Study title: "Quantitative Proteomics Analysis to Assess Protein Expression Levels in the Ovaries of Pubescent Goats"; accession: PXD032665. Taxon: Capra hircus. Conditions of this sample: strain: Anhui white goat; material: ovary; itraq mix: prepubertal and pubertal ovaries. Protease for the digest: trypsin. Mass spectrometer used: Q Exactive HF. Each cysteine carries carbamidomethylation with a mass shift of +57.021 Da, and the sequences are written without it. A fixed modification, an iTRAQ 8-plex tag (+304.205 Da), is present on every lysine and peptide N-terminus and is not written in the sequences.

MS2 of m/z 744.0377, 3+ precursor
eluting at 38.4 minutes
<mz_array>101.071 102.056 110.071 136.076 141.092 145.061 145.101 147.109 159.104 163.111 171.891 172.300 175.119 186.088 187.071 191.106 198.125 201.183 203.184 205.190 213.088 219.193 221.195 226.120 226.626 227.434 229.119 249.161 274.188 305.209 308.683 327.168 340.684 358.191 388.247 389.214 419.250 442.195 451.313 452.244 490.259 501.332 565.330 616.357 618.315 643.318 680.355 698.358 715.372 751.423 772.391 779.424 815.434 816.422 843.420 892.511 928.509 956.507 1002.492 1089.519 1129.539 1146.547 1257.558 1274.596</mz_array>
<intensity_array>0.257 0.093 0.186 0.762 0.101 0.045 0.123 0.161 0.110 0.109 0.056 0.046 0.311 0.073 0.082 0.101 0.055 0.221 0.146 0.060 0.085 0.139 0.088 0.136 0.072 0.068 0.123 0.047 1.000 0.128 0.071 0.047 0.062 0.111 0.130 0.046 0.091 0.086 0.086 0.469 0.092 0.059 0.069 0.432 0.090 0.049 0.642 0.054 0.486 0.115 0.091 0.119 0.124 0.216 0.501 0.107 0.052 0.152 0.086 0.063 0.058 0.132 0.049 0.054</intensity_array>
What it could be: {"M[+15.9949]LDYLQGSGETPQTDVR": "99%"}
Modifications: oxidation on M1
Calculated monoisotopic mass: 2229.0890 Da
Error: +1.0 ppm
Precursor neutral mass: 2229.091 Da
Fragment annotation:
m/z 175.119: y1
m/z 274.188: y2
m/z 389.214: y3
m/z 490.259: y4
m/z 618.315: y5
m/z 715.372: y6
m/z 358.191: y6(2+)
m/z 816.422: y7
m/z 1002.492: y9
m/z 1089.519: y10
m/z 1146.547: y11
m/z 1274.596: y12
m/z 452.244: b1
m/z 565.330: b2
m/z 680.355: b3
m/z 843.420: b4
m/z 956.507: b5
m/z 698.358: y6-NH3
m/z 1257.558: y12-NH3
m/z 501.332: b2-CH4SO
m/z 616.357: b3-CH4SO
m/z 779.424: b4-CH4SO
m/z 892.511: b5-CH4SO
m/z 928.509: a5
m/z 145.061: internal-GS
m/z 186.088: internal-QG
m/z 187.071: internal-GE
m/z 198.125: internal-PQ-CO
m/z 226.120: internal-PQ
m/z 229.119: internal-LD
m/z 327.168: internal-TPQ
m/z 442.195: internal-PQTD
m/z 101.071: imm(Q)
m/z 102.056: imm(E)
m/z 136.076: imm(Y)